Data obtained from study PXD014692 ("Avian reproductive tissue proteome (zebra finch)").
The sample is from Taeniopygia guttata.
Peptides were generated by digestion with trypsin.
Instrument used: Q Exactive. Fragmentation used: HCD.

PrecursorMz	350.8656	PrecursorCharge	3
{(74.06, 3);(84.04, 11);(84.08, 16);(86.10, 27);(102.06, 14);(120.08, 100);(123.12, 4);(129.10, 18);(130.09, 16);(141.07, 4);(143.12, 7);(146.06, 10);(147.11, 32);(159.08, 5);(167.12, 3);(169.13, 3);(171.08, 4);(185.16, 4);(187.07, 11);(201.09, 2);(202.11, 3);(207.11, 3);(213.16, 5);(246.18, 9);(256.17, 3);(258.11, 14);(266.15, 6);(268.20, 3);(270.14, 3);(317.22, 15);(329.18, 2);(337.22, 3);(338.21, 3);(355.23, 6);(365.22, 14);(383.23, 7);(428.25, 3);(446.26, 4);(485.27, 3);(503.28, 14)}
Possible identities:
* VLTSFGEAVK (prob. 99%)
Theoretical neutral mass: 1049.5757 Da
Mass error: -0.7 ppm
Intensity explained: 80%
Backbone bonds with an ion: 6 of 9
Observed mass: 1049.575 Da
Order not shown by the fragments: V1-L2, T3-F5
Interpreted peaks: y1 = 147.11; y1^2 = 74.06; y2 = 246.18; y3 = 317.22; y4 = 446.26; y5 = 503.28; b2 = 213.16; y1-H2O = 129.10; y1-NH3 = 130.09; y4-H2O = 428.25; y5-H2O = 485.27; b4-H2O = 383.23; a2 = 185.16; internal GE-CO = 159.08; internal GE = 187.07; internal EA = 201.09; internal GEA = 258.11; E-H2O immonium = 84.04; K-NH3 immonium = 84.08; L/I immonium = 86.10; E immonium = 102.06; F immonium = 120.08